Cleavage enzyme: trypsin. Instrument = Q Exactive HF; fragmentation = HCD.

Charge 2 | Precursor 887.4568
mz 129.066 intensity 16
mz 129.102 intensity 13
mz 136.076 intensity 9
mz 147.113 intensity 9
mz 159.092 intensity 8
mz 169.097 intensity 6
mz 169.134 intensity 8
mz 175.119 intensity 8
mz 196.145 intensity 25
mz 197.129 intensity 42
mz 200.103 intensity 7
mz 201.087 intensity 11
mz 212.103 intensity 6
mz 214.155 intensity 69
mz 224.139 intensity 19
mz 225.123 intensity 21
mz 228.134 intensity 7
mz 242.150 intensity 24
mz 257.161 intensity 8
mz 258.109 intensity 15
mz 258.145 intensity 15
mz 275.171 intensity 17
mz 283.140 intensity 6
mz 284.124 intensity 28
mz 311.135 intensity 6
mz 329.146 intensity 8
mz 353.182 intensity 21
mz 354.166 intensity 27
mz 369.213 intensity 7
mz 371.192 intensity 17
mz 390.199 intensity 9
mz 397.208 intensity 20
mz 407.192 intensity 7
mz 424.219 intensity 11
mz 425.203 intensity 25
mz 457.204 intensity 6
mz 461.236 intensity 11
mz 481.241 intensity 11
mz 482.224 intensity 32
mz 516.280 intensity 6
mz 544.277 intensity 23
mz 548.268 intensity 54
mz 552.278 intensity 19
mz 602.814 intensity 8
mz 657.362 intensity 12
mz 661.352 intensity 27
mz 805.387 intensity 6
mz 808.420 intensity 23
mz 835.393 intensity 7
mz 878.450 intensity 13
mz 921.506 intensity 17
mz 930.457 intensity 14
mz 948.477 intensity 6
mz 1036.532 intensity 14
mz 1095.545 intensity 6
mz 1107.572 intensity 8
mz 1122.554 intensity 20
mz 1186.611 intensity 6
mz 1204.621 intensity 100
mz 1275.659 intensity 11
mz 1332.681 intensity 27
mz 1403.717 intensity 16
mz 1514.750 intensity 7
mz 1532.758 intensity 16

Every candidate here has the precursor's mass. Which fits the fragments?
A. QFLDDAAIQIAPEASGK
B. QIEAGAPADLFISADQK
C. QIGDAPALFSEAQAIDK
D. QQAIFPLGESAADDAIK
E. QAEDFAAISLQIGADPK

Answer: B

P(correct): 99%
Fragment annotation:
mz,ion
1204.621,y11
214.155,a2
548.268,y5
482.224,b5-NH3
284.124,internal PAD
661.352,y6
1332.681,y13
354.166,b3-NH3
425.203,b4-NH3
242.150,b2
808.420,y7
544.277,internal PADLF
225.123,b2-NH3
353.182,b3-H2O
397.208,internal PADL
224.139,b2-H2O
552.278,b6-H2O
371.192,b3
921.506,y8
275.171,y2
1532.758,y15
1403.717,y14
129.066,internal AG
258.145,y2-NH3
258.109,internal EAG
1036.532,y9
129.102,y1-H2O
878.450,precursor-H2O^2
657.362,internal PADLFI
1275.659,y12
201.087,internal EA
481.241,b5-H2O
424.219,b4-H2O
461.236,y4
390.199,y3
147.113,y1
257.161,y2-H2O
602.814,y11^2
1107.572,y10
329.146,internal EAGA
835.393,b9-H2O
200.103,internal AGA
1514.750,y15-H2O
1095.545,b11-H2O
948.477,b10-H2O
169.097,internal AP
1186.611,y11-H2O